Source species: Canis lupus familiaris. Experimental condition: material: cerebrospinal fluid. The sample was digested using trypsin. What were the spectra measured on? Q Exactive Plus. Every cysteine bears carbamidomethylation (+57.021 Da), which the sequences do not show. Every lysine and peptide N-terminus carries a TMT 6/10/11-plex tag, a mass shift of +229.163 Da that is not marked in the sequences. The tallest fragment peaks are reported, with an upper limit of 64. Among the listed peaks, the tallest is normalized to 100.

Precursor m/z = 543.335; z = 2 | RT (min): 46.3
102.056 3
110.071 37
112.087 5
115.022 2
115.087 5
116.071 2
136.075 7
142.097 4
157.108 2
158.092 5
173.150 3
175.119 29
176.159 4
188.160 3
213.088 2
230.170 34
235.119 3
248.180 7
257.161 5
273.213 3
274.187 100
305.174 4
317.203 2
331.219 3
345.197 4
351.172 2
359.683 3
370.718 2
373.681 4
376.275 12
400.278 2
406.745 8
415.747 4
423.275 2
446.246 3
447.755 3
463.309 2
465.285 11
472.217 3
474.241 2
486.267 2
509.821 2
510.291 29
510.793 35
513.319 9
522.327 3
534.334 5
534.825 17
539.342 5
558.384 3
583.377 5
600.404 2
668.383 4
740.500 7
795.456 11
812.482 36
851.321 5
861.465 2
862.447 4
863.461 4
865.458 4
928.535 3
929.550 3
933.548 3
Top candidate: TIRPDVR [0.70]
Neutral mass: 1084.655 Da
Matched peaks: Imm-R-NH3 at 112.087 | y1-H2O at 157.108 | y1-NH3 at 158.092 | y1 at 175.119 | internal PD at 213.088 | intact tag at 230.170 | y2-NH3 at 257.161 | y2 at 274.187 | b1 at 331.219 | b5++ at 406.745 | y4 at 486.267 | precursor-H2O++ at 534.334 | precursor-NH3++ at 534.825 | b3-NH3 at 583.377 | b3 at 600.404 | b5-NH3 at 795.456 | b5 at 812.482